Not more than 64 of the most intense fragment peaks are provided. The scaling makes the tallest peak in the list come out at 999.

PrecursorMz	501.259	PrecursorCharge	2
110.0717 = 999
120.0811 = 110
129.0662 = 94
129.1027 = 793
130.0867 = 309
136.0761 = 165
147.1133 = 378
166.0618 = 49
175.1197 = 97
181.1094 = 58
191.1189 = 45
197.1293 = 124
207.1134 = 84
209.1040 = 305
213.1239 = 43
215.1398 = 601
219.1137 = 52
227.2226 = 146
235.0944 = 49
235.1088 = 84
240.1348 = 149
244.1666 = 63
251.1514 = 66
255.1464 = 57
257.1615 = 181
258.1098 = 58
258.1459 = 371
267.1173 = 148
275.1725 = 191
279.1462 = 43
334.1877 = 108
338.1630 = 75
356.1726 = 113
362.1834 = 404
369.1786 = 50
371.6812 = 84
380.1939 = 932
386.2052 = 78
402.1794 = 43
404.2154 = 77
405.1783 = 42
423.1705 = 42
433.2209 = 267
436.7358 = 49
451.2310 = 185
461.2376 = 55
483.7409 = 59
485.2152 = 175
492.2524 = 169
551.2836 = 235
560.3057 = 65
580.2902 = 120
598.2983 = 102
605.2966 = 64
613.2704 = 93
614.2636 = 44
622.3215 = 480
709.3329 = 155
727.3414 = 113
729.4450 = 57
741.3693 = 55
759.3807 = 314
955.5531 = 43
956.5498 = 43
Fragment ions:
147.11: y1
275.17: y2
404.22: y3
551.28: y4
622.32: y5
759.38: y6
436.74: y7^2+
380.19: b3
451.23: b4
598.30: b5
727.34: b6
129.10: y1-H2O
130.09: y1-NH3
257.16: y2-H2O
258.15: y2-NH3
386.21: y3-H2O
605.30: y5-NH3
741.37: y6-H2O
371.68: y6-NH3^2+
362.18: b3-H2O
433.22: b4-H2O
580.29: b5-H2O
709.33: b6-H2O
215.14: a2
492.25: p-H2O^2+
181.11: internal HA-CO
191.12: internal AF-CO
209.10: internal HA
219.11: internal AF
251.15: internal IH
258.11: internal EQ
356.17: internal HAF
405.18: internal FEQ
485.22: internal HAFE
110.07: immonium H
120.08: immonium F
Hits: {"EIHAFEQK": "99%"}
Modifications: none | Elemental formula: C45H68N12O14 | Monoisotopic mass: 1000.4978 Da | Share of listed intensity explained: 80% | Protein's organism: Danio rerio | Precursor neutral mass: 1000.503 Da

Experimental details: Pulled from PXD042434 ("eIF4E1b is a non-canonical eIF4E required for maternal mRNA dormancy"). Sample origin: Danio rerio. Cleaved with trypsin. Fragment ions were generated by HCD.